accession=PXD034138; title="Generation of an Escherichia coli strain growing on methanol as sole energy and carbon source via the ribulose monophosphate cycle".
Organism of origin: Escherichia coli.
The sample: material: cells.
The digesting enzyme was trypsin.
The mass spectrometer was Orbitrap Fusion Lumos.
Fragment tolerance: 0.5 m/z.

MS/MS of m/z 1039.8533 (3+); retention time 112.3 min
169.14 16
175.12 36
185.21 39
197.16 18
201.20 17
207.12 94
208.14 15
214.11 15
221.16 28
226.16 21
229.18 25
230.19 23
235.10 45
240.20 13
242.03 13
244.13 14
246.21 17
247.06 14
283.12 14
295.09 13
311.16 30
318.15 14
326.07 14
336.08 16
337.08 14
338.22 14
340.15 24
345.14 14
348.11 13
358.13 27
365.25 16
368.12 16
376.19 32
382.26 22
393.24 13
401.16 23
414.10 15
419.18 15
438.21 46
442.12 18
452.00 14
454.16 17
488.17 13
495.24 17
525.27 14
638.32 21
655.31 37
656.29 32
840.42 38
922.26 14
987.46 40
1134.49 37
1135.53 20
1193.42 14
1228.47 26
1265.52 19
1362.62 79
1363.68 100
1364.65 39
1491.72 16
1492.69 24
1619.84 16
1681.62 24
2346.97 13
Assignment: AYTTFSQTKNDQLKEPMFFGQPVNVAR
Posterior probability: 99%
Modified residues: none | Molecular formula: C140H213N37O42S | Calculated mass: 3116.5390 Da | Precursor error: -0.3 ppm | Matched intensity: 37% | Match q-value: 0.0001
Interpreted peaks:
m/z 175.12: y1+
m/z 246.21: y2+
m/z 345.14: y3+
m/z 655.31: y6+
m/z 840.42: y8+
m/z 987.46: y9+
m/z 1134.49: y10+
m/z 1265.52: y11+
m/z 1362.62: y12+
m/z 1491.72: y13+
m/z 1619.84: y14+
m/z 235.10: b2+
m/z 336.08: b3+
m/z 638.32: y6-NH3+
m/z 318.15: b3-H2O+
m/z 419.18: b4-H2O+
m/z 207.12: a2+
m/z 1135.53: y10+ isotope